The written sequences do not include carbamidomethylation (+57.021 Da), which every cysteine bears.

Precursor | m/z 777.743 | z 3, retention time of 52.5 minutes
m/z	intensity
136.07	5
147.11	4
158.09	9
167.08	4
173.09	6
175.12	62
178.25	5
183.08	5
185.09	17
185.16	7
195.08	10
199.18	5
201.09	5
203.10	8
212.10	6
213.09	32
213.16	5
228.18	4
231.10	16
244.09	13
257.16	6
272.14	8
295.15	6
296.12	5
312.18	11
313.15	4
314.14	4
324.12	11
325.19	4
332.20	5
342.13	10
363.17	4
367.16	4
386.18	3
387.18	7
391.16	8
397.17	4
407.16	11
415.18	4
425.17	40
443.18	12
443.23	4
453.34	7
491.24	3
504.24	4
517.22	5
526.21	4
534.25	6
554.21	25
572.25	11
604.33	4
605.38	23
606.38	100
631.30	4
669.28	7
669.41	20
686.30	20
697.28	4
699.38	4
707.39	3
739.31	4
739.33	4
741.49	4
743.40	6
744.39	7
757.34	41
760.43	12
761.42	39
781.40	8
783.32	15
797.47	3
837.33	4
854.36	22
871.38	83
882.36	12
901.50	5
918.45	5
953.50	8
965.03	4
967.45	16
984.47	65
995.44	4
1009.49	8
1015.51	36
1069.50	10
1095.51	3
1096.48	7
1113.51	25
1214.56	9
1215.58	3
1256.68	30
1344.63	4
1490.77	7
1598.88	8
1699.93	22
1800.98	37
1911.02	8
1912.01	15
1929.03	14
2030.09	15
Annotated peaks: 175.12 y1+ +R, 669.41 y6+, 797.47 y7+ +Q, 1256.68 y12+, 1598.88 y15+ +SVR, 1699.93 y16+ +T, 1800.98 y17+ +T, 1929.03 y18+ +Q, 965.03 y18++, 2030.09 y19+ +T, 201.09 b2+ +EA, 158.09 y1-NH3+, 1911.02 y18-H2O+, 1912.01 y18-NH3+, 183.08 b2-H2O+, 173.09 a2+, 325.19 internal-PNL
Candidates:
* EATTQTTSVRPPGAHQPNLLGR, probability 0.90
Modifications: none
Calculated monoisotopic mass: 2330.2091 Da
Backbone bonds with an ion: 10 of 21
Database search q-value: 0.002
From protein: Proteasome inhibitor PI31 subunit (g.22732, A0A1B6H0N6)

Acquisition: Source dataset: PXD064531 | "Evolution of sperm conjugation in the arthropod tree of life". Sample conditions: organism: Cuerna striata; material: spermatostyles (pooled from several males); extract: SDS-PAGE gel slice, in-gel tryptic digest; fraction: gel slice 2. Proteolysis: trypsin. The experiment used Orbitrap Fusion Lumos as its mass spectrometer.